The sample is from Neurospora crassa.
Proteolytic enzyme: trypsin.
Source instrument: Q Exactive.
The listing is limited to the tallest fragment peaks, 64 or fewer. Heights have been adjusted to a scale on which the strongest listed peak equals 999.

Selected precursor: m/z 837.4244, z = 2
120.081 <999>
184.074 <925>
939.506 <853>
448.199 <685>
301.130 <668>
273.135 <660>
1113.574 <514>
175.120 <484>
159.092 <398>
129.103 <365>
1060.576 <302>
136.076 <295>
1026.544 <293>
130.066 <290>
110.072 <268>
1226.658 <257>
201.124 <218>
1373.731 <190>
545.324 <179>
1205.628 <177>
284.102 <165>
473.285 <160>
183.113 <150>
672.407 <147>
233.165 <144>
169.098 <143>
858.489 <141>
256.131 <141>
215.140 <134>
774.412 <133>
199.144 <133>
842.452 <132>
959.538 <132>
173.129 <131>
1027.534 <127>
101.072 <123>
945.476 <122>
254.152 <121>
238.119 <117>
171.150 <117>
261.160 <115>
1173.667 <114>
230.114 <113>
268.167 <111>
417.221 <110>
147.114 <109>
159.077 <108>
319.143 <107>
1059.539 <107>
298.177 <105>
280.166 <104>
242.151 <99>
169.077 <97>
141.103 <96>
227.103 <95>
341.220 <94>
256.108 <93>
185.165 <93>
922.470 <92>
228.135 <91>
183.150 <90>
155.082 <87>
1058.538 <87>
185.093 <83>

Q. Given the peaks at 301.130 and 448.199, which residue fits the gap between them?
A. Observed 147.069, residue mass 147.068, matched to phenylalanine (F).

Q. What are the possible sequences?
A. NWFLSSPPAEWAIR
P(correct): 99%

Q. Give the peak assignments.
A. y1 (175.120), y4 (545.324), y7 (842.452), y8 (939.506), y9 (1026.544), y10 (1113.574), y11 (1226.658), y12 (1373.731), b2 (301.130), b3 (448.199), y8-NH3 (922.470), b2-NH3 (284.102), a2 (273.135), PA-CO internal (141.103), PA internal (169.098), LS-CO internal (173.129), LS-H2O internal (183.113), SP internal (185.093), LS internal (201.124), FL-CO internal (233.165), FL internal (261.160), imm F (120.081), imm W (159.092)

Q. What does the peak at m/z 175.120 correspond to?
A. The signal at m/z 175.120 corresponds to y1, namely the last residue (R), charge 1+.

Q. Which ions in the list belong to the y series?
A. y1, y4, y7, y8, y9, y10, y11 and y12.

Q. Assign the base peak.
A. The identity of the m/z 120.081 peak is imm F: the immonium ion of phenylalanine.

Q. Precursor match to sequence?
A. The calculated m/z comes out at 837.4254, for an error of -1.2 ppm.